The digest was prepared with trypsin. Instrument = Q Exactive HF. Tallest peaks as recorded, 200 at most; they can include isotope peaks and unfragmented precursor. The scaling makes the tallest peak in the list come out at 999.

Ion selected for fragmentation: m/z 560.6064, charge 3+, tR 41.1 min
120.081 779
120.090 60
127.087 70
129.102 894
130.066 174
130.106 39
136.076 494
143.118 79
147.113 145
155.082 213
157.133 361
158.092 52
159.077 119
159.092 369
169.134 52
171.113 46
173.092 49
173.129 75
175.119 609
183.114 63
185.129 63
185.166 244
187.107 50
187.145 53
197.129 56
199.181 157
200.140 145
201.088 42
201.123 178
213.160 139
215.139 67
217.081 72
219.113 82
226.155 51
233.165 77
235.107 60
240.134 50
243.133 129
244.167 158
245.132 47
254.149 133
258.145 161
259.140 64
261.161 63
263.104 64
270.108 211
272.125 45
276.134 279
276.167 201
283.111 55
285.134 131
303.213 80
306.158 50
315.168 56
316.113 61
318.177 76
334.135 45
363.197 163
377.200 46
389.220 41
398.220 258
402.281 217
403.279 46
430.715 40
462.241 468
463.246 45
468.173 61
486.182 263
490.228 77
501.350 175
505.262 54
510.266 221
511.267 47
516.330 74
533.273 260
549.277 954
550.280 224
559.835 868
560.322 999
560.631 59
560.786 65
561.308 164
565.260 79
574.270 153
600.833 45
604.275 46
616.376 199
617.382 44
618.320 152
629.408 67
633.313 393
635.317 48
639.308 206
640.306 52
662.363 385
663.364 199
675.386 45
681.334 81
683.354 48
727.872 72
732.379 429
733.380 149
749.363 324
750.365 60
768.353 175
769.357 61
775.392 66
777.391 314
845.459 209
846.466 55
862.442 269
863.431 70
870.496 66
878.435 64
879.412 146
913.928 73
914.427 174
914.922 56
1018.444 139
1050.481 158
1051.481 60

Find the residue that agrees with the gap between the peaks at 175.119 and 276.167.
The step is 101.048; threonine (T) has residue mass 101.048 and matches it.

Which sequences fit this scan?
AKDFAPGDTDLSWTR
Chance of being right: 0.99

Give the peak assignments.
imm F at 120.081; y1-NH3 at 158.092; imm W at 159.092; y1 at 175.119; b2-NH3 at 183.114; b2 at 200.140; y2-NH3 at 259.140; internal PGD at 270.108; y2 at 276.167; b3 at 315.168; y7-H2O++ at 430.715; b4 at 462.241; b4 13C at 463.246; internal PGDTD at 486.182; b5 at 533.273; y4 at 549.277; y4 13C at 550.280; y10-H2O++ at 565.260; y10++ at 574.270; y5 at 662.363; y5 13C at 663.364; y6 at 777.391; y7 at 878.435; b10 at 1018.444; y9 at 1050.481; y9 13C at 1051.481
Likely also present: FHLPGETEEEFSTR [z=3] - b2 at 285.134; y3 at 363.197; b3 at 398.220; y4 at 510.266; y5 at 639.308; b6 at 681.334; y6 at 768.353